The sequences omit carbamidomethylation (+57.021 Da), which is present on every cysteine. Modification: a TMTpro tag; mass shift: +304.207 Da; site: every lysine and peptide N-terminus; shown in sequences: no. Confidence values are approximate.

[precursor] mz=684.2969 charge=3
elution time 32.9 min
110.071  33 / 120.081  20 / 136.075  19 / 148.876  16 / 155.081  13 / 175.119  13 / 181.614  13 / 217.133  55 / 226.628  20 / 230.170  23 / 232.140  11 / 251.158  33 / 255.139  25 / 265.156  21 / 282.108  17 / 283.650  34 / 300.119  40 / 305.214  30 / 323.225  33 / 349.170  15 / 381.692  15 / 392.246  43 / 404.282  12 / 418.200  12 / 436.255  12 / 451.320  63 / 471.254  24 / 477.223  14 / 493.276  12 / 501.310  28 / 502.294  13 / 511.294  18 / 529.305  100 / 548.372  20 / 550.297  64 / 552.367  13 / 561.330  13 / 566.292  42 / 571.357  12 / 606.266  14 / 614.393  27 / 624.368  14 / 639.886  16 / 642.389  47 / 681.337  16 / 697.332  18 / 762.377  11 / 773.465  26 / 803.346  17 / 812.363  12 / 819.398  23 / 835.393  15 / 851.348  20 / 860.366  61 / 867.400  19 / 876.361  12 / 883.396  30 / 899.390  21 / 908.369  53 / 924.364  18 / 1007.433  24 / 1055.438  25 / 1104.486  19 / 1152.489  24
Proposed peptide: MGGM[Oxidation]EGPFGGGM[Oxidation]ENMGR
Conf.: 40%
Not ruled out: M[Oxidation]GGM[Oxidation]EGPFGGGMENMGR (25%); MGGM[Oxidation]EGP[Oxidation]FGGGMENMGR (20%)
Protein: Heterogeneous nuclear ribonucleoprotein M (HNRNPM, P52272) | Protein positions: 346-362 | Observed mass: 2049.869 Da
Ions assigned (top candidate): imm(F) (120.081); y1 (175.119); y2 (232.140); whole tag (305.214); b1 (436.255); y4 (477.223); b2 (493.276); b3 (550.297); y5 (606.266); b4 (697.332); b5-CH4SO (762.377); y8-CH4SO (803.346); b6-CH4SO (819.398); y9-CH4SO (860.366); b6 (883.396); y9 (924.364); y10-CH4SO (1007.433); y11-CH4SO (1104.486)

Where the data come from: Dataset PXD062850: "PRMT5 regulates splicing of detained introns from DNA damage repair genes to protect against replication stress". Derived from Homo sapiens. Experimental condition: material: Merkel cell carcinoma cells. The sample was digested using trypsin. The instrument was Orbitrap Eclipse, and the fragmentation method was HCD.